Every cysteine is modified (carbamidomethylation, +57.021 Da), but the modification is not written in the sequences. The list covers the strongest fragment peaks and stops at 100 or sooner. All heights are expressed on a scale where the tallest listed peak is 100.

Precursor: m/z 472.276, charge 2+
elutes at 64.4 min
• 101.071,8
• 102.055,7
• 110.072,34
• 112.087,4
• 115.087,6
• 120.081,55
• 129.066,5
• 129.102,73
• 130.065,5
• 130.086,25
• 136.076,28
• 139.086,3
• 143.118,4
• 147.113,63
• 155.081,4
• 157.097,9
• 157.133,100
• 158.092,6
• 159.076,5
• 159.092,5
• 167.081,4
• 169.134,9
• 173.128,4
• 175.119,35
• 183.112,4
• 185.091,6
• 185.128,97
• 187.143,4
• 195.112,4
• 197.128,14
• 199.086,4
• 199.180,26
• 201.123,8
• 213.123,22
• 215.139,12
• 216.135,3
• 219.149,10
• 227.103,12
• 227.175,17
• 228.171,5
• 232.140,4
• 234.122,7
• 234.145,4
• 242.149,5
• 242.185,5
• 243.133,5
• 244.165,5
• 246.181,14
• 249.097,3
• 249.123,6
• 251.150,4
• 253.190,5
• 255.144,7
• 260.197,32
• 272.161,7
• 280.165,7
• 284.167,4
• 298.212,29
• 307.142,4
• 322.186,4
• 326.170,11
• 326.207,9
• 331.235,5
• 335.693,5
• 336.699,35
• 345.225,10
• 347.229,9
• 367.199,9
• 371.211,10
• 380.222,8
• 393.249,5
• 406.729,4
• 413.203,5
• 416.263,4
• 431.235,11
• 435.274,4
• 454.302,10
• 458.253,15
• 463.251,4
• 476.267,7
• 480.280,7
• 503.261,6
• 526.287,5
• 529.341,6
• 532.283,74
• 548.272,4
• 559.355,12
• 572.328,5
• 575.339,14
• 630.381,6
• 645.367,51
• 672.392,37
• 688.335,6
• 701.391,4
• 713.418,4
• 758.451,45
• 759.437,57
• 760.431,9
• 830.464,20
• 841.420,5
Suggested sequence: LASPVT(fo)LSK
Probability: 90%
Formula: C42H74N10O14
Monoisotopic mass: 942.5386 Da
Bonds covered: 8 of 8
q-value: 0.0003
Protein: Chymotrypsin-like elastase family member 2A (Cela2a, P05208)
Precursor neutral mass: 942.537 Da
Labelled peaks: [(147.113, "y1"), (234.145, "y2"), (347.229, "y3"), (476.267, "y4"), (575.339, "y5"), (672.392, "y6"), (336.699, "y6(2+)"), (830.464, "y8"), (185.128, "b2"), (272.161, "b3"), (129.102, "y1-H2O"), (130.086, "y1-NH3"), (216.135, "y2-H2O"), (371.211, "y7-H2O(2+)"), (406.729, "y8-H2O(2+)"), (157.133, "a2"), (244.165, "a3"), (326.170, "PVT(fo) internal"), (413.203, "SPVT(fo) internal"), (526.287, "PVT(fo)LS internal")]

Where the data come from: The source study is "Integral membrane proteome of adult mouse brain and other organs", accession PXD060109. Organism of origin: Mus musculus. Recorded for this sample: genotype: wild type; material: spleen; extract: integral membrane fraction (carbonate-extracted); time: adult. Digested with trypsin.